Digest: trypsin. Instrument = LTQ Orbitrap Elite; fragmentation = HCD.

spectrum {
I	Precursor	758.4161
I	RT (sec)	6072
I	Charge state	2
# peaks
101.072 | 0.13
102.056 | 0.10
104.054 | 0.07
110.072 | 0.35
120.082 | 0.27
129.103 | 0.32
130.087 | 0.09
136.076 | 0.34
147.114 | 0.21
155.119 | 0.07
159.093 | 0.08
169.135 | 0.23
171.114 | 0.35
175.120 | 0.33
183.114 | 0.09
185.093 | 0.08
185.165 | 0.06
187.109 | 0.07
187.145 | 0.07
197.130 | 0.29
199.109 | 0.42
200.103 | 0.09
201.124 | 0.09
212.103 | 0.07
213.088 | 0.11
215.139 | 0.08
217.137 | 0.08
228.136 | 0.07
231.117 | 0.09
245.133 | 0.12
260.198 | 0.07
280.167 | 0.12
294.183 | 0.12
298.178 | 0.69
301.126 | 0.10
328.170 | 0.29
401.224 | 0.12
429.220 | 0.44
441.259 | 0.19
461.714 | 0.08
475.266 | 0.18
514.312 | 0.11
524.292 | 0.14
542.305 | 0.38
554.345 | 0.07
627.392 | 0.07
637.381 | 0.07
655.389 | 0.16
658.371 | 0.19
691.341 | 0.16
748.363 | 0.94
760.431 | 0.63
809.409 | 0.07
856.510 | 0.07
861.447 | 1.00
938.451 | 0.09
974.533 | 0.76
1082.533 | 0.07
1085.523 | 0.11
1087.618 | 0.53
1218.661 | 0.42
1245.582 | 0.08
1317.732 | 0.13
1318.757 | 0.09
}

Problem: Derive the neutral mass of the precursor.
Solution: The neutral mass is 1514.818 Da, from (m/z − 1.00728) × 2.

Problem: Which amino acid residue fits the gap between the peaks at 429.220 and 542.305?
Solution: The two peaks differ by 113.085; this matches leucine or isoleucine (L/I), residue mass 113.084.

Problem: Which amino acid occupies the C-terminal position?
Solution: R = arginine.

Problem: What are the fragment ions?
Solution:
Imm-E 102.06
Imm-M 104.05
int(PV-CO) 169.14
a2 171.11
y1 175.12
int(PV) 197.13
b2 199.11
int(ML-CO) 217.14
int(VM) 231.12
int(ML) 245.13
b3-H2O 280.17
b3 298.18
int(PVM) 328.17
a4 401.22
b4 429.22
int(PVML) 441.26
y5 475.27
a5 514.31
b5-H2O 524.29
b5 542.31
int(PVMLI) 554.35
a6 627.39
b6-H2O 637.38
b6 655.39
y7 691.34
y8 748.36
y9 861.45
y10 974.53
y11 1087.62
y12 1218.66
y13 1317.73

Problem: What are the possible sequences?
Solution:
#1 TPVMLIIGSEGSGVR - almost certain

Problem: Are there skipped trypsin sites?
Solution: No missed sites.